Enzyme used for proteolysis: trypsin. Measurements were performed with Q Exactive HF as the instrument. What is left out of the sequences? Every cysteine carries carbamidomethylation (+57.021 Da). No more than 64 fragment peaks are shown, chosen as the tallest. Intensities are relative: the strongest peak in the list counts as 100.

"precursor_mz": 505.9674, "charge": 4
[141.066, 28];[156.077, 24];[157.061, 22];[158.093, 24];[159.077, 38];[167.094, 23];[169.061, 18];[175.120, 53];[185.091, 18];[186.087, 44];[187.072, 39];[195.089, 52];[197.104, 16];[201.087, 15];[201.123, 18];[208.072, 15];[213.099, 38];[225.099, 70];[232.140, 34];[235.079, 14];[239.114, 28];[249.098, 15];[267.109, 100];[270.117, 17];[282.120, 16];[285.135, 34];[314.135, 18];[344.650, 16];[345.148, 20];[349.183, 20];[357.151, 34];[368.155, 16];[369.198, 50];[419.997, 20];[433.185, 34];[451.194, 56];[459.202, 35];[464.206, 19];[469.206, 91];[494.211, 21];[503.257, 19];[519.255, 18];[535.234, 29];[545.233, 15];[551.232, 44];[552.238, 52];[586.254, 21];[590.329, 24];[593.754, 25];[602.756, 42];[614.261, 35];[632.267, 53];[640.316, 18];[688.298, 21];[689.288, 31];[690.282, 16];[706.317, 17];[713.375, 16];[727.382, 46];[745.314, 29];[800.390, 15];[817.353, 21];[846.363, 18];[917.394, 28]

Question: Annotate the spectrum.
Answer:
141.07 → internal TG-H2O
158.09 → internal GQ-CO
159.08 → internal TG
169.06 → internal GE-H2O
186.09 → internal GQ
187.07 → internal GE
195.09 → y2-H2O
197.10 → internal HS-CO
201.09 → internal EA
213.10 → y2
225.10 → internal HS
239.11 → a2
249.10 → b2-H2O
267.11 → b2
270.12 → y3
282.12 → internal GHS
344.65 → y7^2+
345.15 → b6^2+
357.15 → y4
368.16 → b3
451.19 → b4-H2O
459.20 → y10^2+
469.21 → b4
494.21 → y5
551.23 → y6
552.24 → y12^2+
593.75 → y13-H2O^2+
602.76 → y13^2+
614.26 → b5-H2O
632.27 → b5
688.30 → y7
689.29 → b6
745.31 → y8
817.35 → b7
846.36 → y9
917.39 → y10

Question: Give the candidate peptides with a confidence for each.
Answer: {"HETTYGQTGEATGHGHSGHG": "firm, 99%"}

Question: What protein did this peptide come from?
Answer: Filaggrin-2 (FLG2, Q5D862), residues 1388 to 1407.

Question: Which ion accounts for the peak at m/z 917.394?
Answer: You are looking at y10 at m/z 917.394, which corresponds to the last 10 residues (ATGHGHSGHG), charge 1+.

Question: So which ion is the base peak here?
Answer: The ion observed at m/z 267.109 is b2. It represents the first 2 residues (HE), charge 1+.

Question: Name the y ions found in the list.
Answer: y2, y3, y4, y5, y6, y7, y8, y9, y10, y12 and y13.